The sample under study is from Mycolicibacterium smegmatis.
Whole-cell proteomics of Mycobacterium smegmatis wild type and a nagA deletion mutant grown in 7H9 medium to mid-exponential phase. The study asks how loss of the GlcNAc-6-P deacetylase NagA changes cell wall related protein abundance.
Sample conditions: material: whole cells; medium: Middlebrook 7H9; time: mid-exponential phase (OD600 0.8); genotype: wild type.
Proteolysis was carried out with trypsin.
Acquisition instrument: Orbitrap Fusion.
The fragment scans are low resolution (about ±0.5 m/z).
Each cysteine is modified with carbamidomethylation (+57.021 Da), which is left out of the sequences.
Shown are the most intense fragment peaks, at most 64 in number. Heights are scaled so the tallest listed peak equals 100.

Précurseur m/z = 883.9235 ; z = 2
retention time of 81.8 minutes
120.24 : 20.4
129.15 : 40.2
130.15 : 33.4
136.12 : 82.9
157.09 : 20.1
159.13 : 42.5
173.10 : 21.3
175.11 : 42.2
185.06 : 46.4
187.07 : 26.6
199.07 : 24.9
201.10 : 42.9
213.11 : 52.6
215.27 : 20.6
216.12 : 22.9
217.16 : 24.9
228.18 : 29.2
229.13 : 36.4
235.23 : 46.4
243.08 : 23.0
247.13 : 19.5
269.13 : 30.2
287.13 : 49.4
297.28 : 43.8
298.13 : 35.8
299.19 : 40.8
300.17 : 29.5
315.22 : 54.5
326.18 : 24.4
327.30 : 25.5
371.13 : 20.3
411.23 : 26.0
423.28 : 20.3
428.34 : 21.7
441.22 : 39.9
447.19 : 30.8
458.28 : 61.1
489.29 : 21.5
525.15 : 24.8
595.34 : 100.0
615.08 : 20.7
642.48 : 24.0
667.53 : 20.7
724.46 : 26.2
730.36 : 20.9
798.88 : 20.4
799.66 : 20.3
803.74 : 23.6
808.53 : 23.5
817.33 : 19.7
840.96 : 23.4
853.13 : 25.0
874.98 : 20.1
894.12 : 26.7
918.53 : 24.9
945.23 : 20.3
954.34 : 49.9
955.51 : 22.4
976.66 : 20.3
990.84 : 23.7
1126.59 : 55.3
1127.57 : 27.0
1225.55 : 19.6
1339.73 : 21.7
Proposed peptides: {"QWINVGDFPDHPWR": 0.99}
Chemical formula: C83H111N23O21; Precursor mass error: -0.0 ppm; Intensity explained: 34%; Bond coverage: 8 of 13; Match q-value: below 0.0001; Source protein: Trehalase (MSMEG_4535, A0R0W9); Location: 267-280; Measured neutral mass: 1765.832 Da; Residues whose order the peaks leave open: Q1-W2, G6-D7, F8-D10, P12-W13
Peak identities:
y1+ 175.11
y3+ 458.28
y4+ 595.34
y7+ 954.34
y9+ 1126.59
y10+ 1225.55
y11+ 1339.73
b2+ 315.22
b3+ 428.34
y1-H2O+ 157.09
y3-NH3+ 441.22
b3-NH3+ 411.23
a2+ 287.13
precursor-H2O++ 874.98
immonium F 120.24
immonium W 159.13
y7+ 13C 955.51
y9+ 13C 1127.57